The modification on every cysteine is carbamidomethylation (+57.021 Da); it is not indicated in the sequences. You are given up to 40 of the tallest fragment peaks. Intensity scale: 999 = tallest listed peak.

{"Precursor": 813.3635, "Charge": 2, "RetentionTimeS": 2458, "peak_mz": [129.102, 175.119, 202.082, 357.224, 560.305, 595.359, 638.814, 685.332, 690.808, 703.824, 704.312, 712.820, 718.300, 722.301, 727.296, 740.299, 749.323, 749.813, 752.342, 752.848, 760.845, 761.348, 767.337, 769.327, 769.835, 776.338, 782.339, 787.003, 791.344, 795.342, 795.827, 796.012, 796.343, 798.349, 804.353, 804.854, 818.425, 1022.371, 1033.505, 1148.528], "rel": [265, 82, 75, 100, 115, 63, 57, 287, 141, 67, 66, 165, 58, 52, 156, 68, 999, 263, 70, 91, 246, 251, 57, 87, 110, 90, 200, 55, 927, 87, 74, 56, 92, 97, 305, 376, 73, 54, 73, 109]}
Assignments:
- 560.305: y6
- 712.820: y15^2+
- 769.835: y16^2+
- 202.082: b2
- 129.102: y1-H2O
- 703.824: y15-H2O^2+
- 704.312: y15-NH3^2+
- 760.845: y16-H2O^2+
- 804.353: precursor-H2O^2+
- 804.854: precursor-NH3^2+
- 761.348: y16-H2O^2+ M+1
Proposed peptides:
1. SNPSAVAGNETPGASTK plus a potassium ion in place of a proton (+37.956 Da), site not determined, probability 35%
Precursor neutral mass: 1624.712 Da

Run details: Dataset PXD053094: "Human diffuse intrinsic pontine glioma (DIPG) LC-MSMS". Sample organism: Homo sapiens. The digesting enzyme was trypsin. The instrument in this experiment was Q Exactive HF; ions were fragmented by HCD.